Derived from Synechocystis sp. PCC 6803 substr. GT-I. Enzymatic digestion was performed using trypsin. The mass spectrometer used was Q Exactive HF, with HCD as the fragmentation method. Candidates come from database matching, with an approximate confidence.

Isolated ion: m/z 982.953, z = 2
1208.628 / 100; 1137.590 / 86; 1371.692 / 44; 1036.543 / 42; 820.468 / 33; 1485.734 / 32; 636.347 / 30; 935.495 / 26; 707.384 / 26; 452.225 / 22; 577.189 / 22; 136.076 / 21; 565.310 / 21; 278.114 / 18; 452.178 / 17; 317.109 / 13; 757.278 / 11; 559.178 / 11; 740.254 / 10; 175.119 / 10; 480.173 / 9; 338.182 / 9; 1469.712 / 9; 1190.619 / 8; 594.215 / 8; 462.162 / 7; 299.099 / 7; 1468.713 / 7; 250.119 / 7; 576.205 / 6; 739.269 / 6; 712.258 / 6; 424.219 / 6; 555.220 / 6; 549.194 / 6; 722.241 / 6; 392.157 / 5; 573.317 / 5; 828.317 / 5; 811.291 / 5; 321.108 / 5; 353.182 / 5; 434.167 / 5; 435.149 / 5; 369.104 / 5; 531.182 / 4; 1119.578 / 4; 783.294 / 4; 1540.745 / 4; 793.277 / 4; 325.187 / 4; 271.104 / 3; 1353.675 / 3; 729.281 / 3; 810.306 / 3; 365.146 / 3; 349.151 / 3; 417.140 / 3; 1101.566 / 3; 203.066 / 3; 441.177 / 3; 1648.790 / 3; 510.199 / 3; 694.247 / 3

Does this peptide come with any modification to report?
Modifications to report: none.

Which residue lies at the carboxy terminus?
Arginine, symbol R.

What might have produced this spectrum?
SDGGYNYATTDLAALNYR
Estimated confidence: 99%
Runners-up: none found

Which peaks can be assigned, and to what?
136.076 imm(Y), 175.119 y1, 203.066 b2, 250.119 int YN-CO, 278.114 int YN, 299.099 b4-H2O, 317.109 b4, 338.182 y2, 349.151 int NYA, 392.157 int GGYN, 441.177 int YNY, 452.178 a5, 452.225 y3, 462.162 b5-H2O, 480.173 b5, 565.310 y4, 576.205 b6-H2O, 577.189 b6-NH3, 594.215 b6, 636.347 y5, 707.384 y6, 729.281 a7, 739.269 b7-H2O, 740.254 b7-NH3, 757.278 b7, 810.306 b8-H2O, 811.291 b8-NH3, 820.468 y7, 828.317 b8, 935.495 y8, 1036.543 y9, 1119.578 y10-H2O, 1137.590 y10, 1190.619 y11-H2O, 1208.628 y11, 1353.675 y12-H2O, 1371.692 y12, 1468.713 y13-NH3, 1469.712 y13-NH3 M+1, 1485.734 y13, 1648.790 y14

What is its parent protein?
Arginine--tRNA ligase (argS, Q55486), residues 311 to 328.